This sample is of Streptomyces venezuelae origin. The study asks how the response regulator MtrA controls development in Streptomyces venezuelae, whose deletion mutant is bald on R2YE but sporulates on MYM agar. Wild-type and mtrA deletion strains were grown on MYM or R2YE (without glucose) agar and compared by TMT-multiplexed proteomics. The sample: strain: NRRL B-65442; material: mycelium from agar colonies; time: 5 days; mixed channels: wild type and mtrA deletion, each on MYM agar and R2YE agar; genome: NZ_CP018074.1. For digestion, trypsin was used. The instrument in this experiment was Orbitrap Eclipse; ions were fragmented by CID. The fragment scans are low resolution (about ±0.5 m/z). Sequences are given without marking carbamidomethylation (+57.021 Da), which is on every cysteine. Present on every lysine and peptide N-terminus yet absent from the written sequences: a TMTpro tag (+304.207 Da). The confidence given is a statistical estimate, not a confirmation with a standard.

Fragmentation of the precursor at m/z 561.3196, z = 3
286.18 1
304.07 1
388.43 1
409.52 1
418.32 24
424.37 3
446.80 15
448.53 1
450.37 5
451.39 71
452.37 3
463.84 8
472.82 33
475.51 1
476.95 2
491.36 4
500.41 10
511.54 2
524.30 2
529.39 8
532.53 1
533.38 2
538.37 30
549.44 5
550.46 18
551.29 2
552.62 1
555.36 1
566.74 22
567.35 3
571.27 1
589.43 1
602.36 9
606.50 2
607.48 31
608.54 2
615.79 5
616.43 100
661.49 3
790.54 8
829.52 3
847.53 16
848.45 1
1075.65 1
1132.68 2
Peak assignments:
y1 +K: 451.39
y2 +V: 550.46
y3 +G: 607.48
y6++ +GPM: 446.80
b3 +LDQ: 661.49
b4 +E: 790.54
b5 +G: 847.53
b5++: 424.37
b6++ +P: 472.82
b7 +M: 1075.65
b7++: 538.37
b9++ +GV: 616.43
b5-H2O: 829.52
b6-H2O++: 463.84
b7-H2O++: 529.39
b1 or y5++: 418.32
y1 isotope: 452.37
y2 isotope: 551.29
y3 isotope: 608.54
b5 isotope: 848.45
Putative peptide: LDQEGPMGVK
Estimated confidence: very high, 99%
Monoisotopic mass: 1680.9366 Da; Matched intensity: 81%; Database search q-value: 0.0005; From protein: MarR family transcriptional regulator (DEJ46_14265, A0A5P2AQ31); Protein positions: 50-59; Order not shown by the fragments: L1-Q3